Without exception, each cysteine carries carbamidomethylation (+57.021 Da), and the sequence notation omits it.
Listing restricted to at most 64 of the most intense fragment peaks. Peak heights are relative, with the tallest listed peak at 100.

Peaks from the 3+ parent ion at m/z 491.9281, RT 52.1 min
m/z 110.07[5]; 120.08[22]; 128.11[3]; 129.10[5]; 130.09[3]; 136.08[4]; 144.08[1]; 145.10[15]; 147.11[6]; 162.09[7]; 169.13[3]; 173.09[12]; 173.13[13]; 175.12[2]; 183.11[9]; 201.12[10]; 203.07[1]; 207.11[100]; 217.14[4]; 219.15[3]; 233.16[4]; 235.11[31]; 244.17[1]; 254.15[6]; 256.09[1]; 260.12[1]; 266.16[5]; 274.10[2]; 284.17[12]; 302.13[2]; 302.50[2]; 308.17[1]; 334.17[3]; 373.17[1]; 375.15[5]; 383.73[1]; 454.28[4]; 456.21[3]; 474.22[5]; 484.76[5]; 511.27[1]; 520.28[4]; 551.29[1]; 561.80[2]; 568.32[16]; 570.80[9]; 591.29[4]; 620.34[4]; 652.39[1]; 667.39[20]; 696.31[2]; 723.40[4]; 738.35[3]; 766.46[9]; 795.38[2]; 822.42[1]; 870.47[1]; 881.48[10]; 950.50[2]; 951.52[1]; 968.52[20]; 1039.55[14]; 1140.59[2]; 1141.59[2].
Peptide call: SFVTASDVVNGIHK (near certain)
Molecular formula: C65H104N18O21; Theoretical neutral mass: 1472.7623 Da; Error: +0.1 ppm; Explained intensity: 85%; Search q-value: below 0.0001; Measured neutral mass: 1472.762 Da; Residues whose order the peaks leave open: S1-F2, G11-I12
Peak assignments:
imm H	110.07
imm F	120.08
y1-H2O	129.10
y1-NH3	130.09
internal TA-CO	145.10
y1	147.11
internal TA	173.09
internal VT-CO	173.13
internal VT-H2O	183.11
internal VT	201.12
internal SD	203.07
a2	207.11
b2	235.11
internal ASD-H2O	256.09
internal TAS	260.12
y2-H2O	266.16
internal ASD	274.10
y2	284.17
internal SDV	302.13
internal GIH	308.17
b3	334.17
internal ASDV	373.17
internal TASD	375.15
y7++	383.73
y4	454.28
y9++	484.76
y10-H2O++	511.27
y10++	520.28
y5-NH3	551.29
y11-H2O++	561.80
y5	568.32
y11++	570.80
y12++	620.34
y6	667.39
y7	766.46
y8	881.48
y9-H2O	950.50
y9	968.52
y10	1039.55
y11	1140.59
y11 isotope	1141.59

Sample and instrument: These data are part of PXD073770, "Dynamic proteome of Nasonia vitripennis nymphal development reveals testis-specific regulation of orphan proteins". The material is from Nasonia vitripennis. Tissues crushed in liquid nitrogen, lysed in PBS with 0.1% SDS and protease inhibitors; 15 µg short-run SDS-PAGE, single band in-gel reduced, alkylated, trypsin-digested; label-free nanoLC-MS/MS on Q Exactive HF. Digestion: trypsin. The instrument was Q Exactive HF.